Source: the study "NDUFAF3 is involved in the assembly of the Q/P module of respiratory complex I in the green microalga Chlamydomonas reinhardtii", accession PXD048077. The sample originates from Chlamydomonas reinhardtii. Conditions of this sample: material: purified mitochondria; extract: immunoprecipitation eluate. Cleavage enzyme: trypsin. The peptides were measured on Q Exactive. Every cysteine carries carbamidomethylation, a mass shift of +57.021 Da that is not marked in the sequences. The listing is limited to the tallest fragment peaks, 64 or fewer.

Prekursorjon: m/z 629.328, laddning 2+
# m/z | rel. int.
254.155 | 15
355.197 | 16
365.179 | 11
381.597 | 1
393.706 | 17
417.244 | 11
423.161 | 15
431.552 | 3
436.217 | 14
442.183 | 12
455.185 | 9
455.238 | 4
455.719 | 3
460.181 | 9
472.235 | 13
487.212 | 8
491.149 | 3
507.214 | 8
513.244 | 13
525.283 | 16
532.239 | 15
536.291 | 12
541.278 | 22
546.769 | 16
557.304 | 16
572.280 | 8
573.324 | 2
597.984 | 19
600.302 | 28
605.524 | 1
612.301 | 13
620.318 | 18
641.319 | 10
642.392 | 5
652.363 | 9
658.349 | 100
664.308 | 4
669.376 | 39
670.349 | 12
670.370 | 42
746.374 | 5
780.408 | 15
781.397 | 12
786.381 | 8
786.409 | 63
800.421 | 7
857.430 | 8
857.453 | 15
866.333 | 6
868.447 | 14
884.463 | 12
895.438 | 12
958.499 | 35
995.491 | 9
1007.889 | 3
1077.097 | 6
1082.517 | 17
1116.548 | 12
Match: EGLTAQPSGLER, 99%
Modifications: none; Molecular formula: C52H88N16O20; Theoretical neutral mass: 1256.6361 Da; Share of listed intensity explained: 40%; Backbone bonds with an ion: 6 of 11; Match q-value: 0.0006; Species: Chlamydomonas reinhardtii
Peak identities: int(PSGL) 355.20 | y7 2+ 393.71 | y3 417.24 | b5 472.24 | y10 2+ 536.29 | b6 600.30 | prec-H2O 2+ 620.32 | y6-NH3 641.32 | y6 658.35 | y7 786.41 | y8 857.45 | y9 958.50